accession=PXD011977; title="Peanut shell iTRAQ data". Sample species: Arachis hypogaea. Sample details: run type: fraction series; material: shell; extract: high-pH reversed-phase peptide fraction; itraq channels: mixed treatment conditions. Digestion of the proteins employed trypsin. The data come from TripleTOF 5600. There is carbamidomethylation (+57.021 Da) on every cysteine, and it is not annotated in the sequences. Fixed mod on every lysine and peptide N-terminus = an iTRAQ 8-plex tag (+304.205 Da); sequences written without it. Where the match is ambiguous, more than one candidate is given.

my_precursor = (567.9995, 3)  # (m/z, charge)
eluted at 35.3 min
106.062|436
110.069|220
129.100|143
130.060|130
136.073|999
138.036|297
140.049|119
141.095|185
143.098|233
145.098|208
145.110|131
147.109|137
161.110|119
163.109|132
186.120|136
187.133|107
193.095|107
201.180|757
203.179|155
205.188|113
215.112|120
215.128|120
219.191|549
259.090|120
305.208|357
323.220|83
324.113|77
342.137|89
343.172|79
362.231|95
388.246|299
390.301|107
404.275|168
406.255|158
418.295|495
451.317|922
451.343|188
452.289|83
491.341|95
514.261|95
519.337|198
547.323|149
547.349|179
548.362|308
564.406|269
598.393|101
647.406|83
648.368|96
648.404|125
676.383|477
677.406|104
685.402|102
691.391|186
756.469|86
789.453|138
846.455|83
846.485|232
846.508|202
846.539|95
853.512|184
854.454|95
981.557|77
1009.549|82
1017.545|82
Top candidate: LEELGYELK
Confidence: very high, 99%
Precursor error: -2.5 ppm
Bond coverage: 7 of 8
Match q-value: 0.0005
Order not shown by the fragments: none
Peak identities: 136.073 Y immonium, 390.301 a1, 418.295 b1, 451.317 y1, 519.337 a2, 564.406 y2, 676.383 b3, 789.453 b4, 846.485 b5, 981.557 a6, 1009.549 b6